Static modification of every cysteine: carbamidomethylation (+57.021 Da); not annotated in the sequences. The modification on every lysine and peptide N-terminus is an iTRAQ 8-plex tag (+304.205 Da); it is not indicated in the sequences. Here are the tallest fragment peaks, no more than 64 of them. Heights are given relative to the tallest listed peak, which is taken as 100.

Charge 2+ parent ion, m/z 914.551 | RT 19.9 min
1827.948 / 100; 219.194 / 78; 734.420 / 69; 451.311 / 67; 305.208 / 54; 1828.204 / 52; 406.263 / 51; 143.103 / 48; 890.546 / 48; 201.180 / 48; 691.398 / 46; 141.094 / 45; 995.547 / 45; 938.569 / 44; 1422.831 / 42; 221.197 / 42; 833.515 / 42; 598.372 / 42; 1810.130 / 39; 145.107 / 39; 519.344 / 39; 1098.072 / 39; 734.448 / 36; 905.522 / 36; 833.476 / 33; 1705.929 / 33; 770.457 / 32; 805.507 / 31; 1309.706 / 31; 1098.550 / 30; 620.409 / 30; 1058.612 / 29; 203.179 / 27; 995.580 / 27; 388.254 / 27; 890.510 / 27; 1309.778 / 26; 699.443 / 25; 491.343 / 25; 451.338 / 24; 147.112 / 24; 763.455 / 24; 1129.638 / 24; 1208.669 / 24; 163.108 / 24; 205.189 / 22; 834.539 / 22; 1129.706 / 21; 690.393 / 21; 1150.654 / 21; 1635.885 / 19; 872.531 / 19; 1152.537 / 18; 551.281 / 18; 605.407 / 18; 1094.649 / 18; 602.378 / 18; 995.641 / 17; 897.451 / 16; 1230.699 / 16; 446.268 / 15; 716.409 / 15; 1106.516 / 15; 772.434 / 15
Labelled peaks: y1 (451.311) | y3 (699.443) | y4 (770.457) | y6 (938.569) | y7 (995.580) | y8 (1094.649) | y11 (1422.831) | b1 (406.263) | b2 (519.344) | b4 (734.448) | b5 (833.515) | b6 (890.510) | b8 (1058.612) | b9 (1129.638) | b10 (1230.699) | b3-18 (602.378) | b6-18 (872.531) | a2 (491.343) | a5 (805.507) | prec-18^2 (905.522)
ID: TLTNVGPAATFK 0.99
Monoisotopic mass: 1827.0716 Da | Explained intensity: 31% | Bond coverage: 9 of 11 | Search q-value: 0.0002 | Precursor neutral mass: 1827.087 Da | Stretches of unproven order: T3-N4, P7-A8

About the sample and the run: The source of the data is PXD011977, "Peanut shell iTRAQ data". Organism of origin: Arachis hypogaea. Experimental condition: run type: fraction series; material: shell; extract: high-pH reversed-phase peptide fraction; itraq channels: mixed treatment conditions. The protease used was trypsin. Measurements were performed with TripleTOF 5600 as the instrument.